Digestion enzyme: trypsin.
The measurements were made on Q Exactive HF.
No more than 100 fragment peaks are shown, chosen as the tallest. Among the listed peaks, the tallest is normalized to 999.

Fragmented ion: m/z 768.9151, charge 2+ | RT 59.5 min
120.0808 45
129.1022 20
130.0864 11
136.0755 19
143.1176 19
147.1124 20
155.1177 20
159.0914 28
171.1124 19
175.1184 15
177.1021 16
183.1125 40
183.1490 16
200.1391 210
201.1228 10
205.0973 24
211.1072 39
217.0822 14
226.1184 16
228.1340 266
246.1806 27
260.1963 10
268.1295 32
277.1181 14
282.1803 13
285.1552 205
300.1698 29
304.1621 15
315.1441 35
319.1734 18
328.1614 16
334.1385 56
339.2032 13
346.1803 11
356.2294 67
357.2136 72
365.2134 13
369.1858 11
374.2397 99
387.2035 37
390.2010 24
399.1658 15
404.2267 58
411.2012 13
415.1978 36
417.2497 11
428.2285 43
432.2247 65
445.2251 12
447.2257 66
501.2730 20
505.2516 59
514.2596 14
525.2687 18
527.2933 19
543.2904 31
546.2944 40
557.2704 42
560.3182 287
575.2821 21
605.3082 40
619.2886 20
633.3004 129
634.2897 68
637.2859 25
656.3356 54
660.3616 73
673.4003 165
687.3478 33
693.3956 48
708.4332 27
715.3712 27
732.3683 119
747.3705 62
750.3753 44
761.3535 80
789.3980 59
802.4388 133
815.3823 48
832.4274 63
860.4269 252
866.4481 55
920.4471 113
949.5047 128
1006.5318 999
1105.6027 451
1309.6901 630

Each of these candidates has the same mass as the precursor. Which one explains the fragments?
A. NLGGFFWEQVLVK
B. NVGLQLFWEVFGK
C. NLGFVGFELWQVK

Result: C, NLGFVGFELWQVK. b and y ions matched to peaks: 5 for A, 1 for B and 13 for C.

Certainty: 99%
Assigned peaks: 120.0808 -> imm. F, 129.1022 -> y1-H2O, 130.0864 -> y1-NH3, 143.1176 -> int. LG-CO, 147.1124 -> y1, 159.0914 -> imm. W, 171.1124 -> int. LG, 177.1021 -> int. GF-CO, 200.1391 -> a2, 205.0973 -> int. GF, 211.1072 -> b2-NH3, 228.1340 -> b2, 246.1806 -> y2, 268.1295 -> b3-NH3, 277.1181 -> int. FE, 285.1552 -> b3, 300.1698 -> int. LW, 304.1621 -> int. GFV, 315.1441 -> int. WQ, 334.1385 -> int. GFE, 356.2294 -> y3-H2O, 357.2136 -> y3-NH3, 374.2397 -> y3, 390.2010 -> int. FEL, 404.2267 -> a4, 415.1978 -> b4-NH3, 417.2497 -> int. LGFV, 428.2285 -> int. LWQ, 432.2247 -> b4, 447.2257 -> int. GFEL, 514.2596 -> b5-NH3, 527.2933 -> int. LWQV, 543.2904 -> y4-NH3, 557.2704 -> int. ELWQ, 560.3182 -> y4, 673.4003 -> y5, 802.4388 -> y6, 949.5047 -> y7, 1006.5318 -> y8, 1105.6027 -> y9, 1309.6901 -> y11